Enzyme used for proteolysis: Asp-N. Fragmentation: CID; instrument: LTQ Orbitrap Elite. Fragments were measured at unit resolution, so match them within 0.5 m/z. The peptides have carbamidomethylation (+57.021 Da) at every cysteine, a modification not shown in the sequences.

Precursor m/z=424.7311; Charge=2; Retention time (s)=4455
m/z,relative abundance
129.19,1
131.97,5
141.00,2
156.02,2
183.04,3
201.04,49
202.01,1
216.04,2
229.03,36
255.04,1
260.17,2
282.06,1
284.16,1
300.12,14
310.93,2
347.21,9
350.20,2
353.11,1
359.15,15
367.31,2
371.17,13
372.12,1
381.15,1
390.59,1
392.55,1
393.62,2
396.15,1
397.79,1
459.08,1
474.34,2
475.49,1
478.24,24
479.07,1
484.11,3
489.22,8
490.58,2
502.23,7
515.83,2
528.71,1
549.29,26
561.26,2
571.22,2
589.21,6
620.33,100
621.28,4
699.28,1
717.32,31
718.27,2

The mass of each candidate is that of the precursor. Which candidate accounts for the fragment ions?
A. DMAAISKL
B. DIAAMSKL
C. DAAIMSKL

The answer is B, DIAAMSKL. b and y ions matched to peaks: 8 for A, 15 for B and 10 for C.

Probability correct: 99%
Fragment annotation: y1 at 131.97, y3 at 347.21, y4 at 478.24, y5 at 549.29, y6 at 620.33, b2 at 229.03, b3 at 300.12, b4 at 371.17, b5 at 502.23, b6 at 589.21, b7 at 717.32, b7(2+) at 359.15, b5-H2O at 484.11, a2 at 201.04, b4+i at 372.12, y4+i at 479.07, y6+i at 621.28, b7+i at 718.27